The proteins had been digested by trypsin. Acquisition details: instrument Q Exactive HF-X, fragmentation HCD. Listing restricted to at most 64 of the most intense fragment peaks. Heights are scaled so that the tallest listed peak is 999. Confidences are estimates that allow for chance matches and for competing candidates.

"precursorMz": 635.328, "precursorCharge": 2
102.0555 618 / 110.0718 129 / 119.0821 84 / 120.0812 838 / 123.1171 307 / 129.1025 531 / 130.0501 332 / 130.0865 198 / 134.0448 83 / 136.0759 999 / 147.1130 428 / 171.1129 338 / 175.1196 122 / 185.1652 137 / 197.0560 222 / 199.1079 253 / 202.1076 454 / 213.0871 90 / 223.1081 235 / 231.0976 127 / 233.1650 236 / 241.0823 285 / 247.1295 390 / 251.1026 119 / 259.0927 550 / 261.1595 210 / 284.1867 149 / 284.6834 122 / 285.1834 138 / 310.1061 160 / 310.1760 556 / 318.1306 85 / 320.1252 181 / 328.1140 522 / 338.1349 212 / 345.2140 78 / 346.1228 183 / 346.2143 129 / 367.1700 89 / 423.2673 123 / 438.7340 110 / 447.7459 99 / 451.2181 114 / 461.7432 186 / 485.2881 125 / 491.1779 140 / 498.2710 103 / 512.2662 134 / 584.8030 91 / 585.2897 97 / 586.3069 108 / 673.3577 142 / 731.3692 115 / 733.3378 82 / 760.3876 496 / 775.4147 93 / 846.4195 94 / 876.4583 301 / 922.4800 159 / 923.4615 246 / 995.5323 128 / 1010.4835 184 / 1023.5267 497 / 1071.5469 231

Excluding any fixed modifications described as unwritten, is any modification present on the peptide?
No, none to report.

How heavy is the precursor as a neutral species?
From (m/z − 1.00728) × 2 we get 1268.641 Da.

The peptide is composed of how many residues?
Peptide length = 11 residues.

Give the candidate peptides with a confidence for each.
TPSYRTGLFLD - 98%

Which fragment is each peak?
136.0759	imm Y
120.0812	imm F
1023.5267	b9
247.1295	y2
171.1129	a2
876.4583	b8
199.1079	b2
1071.5469	y9
512.2662	b9++
995.5323	a9
438.7340	b8++
584.8030	y10++
134.0448	y1